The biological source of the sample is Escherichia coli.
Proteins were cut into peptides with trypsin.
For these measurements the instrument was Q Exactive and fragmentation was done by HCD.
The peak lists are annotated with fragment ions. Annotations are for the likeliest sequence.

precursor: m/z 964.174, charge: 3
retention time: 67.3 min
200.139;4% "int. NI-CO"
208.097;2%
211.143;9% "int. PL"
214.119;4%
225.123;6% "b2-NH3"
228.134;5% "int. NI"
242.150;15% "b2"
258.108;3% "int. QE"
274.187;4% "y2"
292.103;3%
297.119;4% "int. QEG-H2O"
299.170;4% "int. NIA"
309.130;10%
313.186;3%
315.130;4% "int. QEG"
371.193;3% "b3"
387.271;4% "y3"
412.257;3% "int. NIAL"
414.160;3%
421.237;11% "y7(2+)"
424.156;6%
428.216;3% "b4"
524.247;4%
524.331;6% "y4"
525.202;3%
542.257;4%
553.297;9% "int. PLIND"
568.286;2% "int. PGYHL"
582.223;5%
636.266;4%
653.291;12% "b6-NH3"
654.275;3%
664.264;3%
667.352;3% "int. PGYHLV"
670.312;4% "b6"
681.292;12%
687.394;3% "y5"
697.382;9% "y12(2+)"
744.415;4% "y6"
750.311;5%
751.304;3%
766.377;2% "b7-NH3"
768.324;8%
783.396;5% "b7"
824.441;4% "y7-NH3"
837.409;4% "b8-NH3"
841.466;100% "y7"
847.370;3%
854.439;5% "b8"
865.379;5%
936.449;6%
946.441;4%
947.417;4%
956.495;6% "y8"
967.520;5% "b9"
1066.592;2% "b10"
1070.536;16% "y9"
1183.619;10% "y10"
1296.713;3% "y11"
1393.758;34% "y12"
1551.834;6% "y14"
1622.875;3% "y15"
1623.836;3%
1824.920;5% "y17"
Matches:
* LQEGQNIALVSDAGTPLINDPGYHLVR [98%]
Mods: none; Molecular formula: C127H204N36O41; Calculated monoisotopic mass: 2889.4985 Da; Share of listed intensity explained: 77%; Backbone bonds with an ion: 21 of 26; Organism: Escherichia coli; Residues the ladder does not order: L1-Q2, Q5-N6, S11-D12, G14-T15, V26-R27